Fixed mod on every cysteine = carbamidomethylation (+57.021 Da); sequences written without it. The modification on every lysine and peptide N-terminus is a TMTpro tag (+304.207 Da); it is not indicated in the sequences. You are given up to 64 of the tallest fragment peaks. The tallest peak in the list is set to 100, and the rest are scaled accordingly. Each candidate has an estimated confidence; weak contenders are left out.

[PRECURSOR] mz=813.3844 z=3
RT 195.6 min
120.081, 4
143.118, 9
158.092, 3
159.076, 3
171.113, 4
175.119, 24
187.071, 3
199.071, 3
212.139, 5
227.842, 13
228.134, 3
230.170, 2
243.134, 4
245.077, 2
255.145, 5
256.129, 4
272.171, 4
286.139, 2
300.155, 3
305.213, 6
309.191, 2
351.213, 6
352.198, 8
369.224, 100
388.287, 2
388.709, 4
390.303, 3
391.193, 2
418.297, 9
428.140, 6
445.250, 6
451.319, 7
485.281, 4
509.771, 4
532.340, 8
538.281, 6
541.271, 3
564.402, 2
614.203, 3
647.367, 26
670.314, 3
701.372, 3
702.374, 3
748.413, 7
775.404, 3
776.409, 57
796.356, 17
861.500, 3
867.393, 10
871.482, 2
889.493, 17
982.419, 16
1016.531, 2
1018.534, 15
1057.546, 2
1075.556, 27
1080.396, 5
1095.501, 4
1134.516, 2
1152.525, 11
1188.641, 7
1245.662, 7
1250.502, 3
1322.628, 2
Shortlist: {"INDELEGLGLDAGS(+79.97)EGDPPR": "99%"}
Modifications: phosphorylation on S14 | Calculated mass: 2437.1335 Da | Share of listed intensity explained: 83% | Bonds covered: 15 of 19 | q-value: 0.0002 | Source protein: BEN domain-containing protein 3 (BEND3, Q5T5X7) | Protein positions: 476-495 | Taxon: Homo sapiens | Residues whose order the peaks leave open: D11-S14, G16-D17
Peak assignments:
120.081, 4 <?>
143.118, 9 <int. GL-CO>
158.092, 3 <y1-NH3>
159.076, 3 <int. EG-CO>
171.113, 4 <int. GL>
175.119, 24 <y1>
187.071, 3 <int. EG>
199.071, 3 <?>
212.139, 5 <?>
227.842, 13 <?>
228.134, 3 <int. GLG>
230.170, 2 <?>
243.134, 4 <int. EL>
245.077, 2 <int. DE>
255.145, 5 <y2-NH3>
256.129, 4 <?>
272.171, 4 <y2>
286.139, 2 <int. GLD>
300.155, 3 <int. LEG>
305.213, 6 <cleaved tag>
309.191, 2 <?>
351.213, 6 <y3-H2O>
352.198, 8 <y3-NH3>
369.224, 100 <y3>
388.287, 2 <?>
388.709, 4 <?>
390.303, 3 <a1>
391.193, 2 <?>
418.297, 9 <b1>
428.140, 6 <?>
445.250, 6 <?>
451.319, 7 <?>
485.281, 4 <?>
509.771, 4 <?>
532.340, 8 <b2>
538.281, 6 <?>
541.271, 3 <y5>
564.402, 2 <?>
614.203, 3 <?>
647.367, 26 <b3>
670.314, 3 <y6>
701.372, 3 <?>
702.374, 3 <?>
748.413, 7 <a4>
775.404, 3 <?>
776.409, 57 <b4>
796.356, 17 <y8-H3PO4>
861.500, 3 <a5>
867.393, 10 <y9-H3PO4>
871.482, 2 <b5-H2O>
889.493, 17 <b5>
982.419, 16 <y10-H3PO4>
1016.531, 2 <?>
1018.534, 15 <b6>
1057.546, 2 <b7-H2O>
1075.556, 27 <b7>
1080.396, 5 <y10>
1095.501, 4 <y11-H3PO4>
1134.516, 2 <?>
1152.525, 11 <y12-H3PO4>
1188.641, 7 <b8>
1245.662, 7 <b9>
1250.502, 3 <y12>
1322.628, 2 <y14-H3PO4>

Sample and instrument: Sampled organism(s): Homo sapiens. Sample details: method: TMTpro 18-plex, Orbitrap HCD MS2. For digestion, trypsin was used. Fragmentation by HCD.